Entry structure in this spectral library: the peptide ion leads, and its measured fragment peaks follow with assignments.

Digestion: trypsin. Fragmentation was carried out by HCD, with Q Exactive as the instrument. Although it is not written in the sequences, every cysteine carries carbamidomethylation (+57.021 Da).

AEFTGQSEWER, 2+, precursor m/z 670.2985
92.725 2
97.948 2
101.071 5 Imm-Q
102.055 20 Imm-E
103.054 3
107.587 2
120.080 100 Imm-F
128.071 2
129.066 3
129.102 2
136.075 12
147.113 3
155.081 15
159.091 5 Imm-W
169.060 4
173.092 61 a2
175.119 26 y1
176.107 17
185.165 3
186.089 5 internal-GQ
201.087 61 b2
212.102 2
221.128 24 internal-FT-CO
231.112 8 internal-FT-H2O
245.327 2
249.123 18 internal-FT
249.160 5
259.108 6 internal-EF-H2O
269.123 3
272.171 6
277.118 2 internal-EF
287.134 5 y2-NH3
296.825 2
304.161 7 y2
316.127 3 internal-EW
323.134 3
323.171 3
341.145 2
348.153 3 b3
360.156 3
416.193 3
444.227 9
445.127 2
445.987 3
446.764 3
449.197 2
473.210 5 y3-NH3
490.238 17 y3
561.763 3
619.283 7 y4
706.314 28 y5
800.322 3
816.344 2
834.366 7 y6
856.355 2
870.163 2
874.360 5 y7-NH3
891.393 46 y7
974.409 3
992.441 30 y8
1139.494 7
1140.499 8
1270.380 3
Estimated confidence: 99%